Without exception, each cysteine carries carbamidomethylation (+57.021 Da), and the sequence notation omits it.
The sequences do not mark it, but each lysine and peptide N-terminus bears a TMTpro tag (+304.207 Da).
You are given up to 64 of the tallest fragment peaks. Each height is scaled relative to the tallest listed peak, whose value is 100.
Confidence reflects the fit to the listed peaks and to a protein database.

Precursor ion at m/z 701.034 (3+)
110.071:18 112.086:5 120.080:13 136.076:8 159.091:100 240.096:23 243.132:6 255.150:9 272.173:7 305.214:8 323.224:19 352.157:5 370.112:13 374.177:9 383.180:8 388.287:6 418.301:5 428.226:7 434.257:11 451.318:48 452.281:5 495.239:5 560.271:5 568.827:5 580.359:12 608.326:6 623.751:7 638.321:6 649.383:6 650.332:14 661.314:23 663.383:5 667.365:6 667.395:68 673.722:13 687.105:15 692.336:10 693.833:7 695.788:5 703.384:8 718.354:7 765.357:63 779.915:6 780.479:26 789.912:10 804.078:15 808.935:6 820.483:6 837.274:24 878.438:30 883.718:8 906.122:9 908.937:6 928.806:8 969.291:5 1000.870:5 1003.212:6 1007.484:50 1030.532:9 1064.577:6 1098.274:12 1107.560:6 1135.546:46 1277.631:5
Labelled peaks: 451.318: y1 +K, 580.359: y2 +E, 667.395: y3 +S, 780.479: y4 +I, 434.257: b1 +E, 650.332: b3 +TD, 765.357: b4 +D, 878.438: b5 +L, 1007.484: b6 +E, 1135.546: b7 +Q, 649.383: y3-H2O, 243.132: internal LE, 428.226: internal QWI, 159.091: Imm-W, 305.214: cleaved tag
Candidates:
- ETDDLEQWISEK (prob. 99%)
Modifications: only the fixed ones | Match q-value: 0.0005 | Residues whose order the peaks leave open: T2-D3

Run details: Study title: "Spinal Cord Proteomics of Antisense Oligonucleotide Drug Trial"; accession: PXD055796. Origin (species): Homo sapiens. Sample details: run type: fraction series; material: spinal cord tissue; extract: high-pH reversed-phase peptide fraction; fraction: 49. Proteins were proteolysed with trypsin. The measurements used Orbitrap Astral as the mass spectrometer and HCD for fragmentation.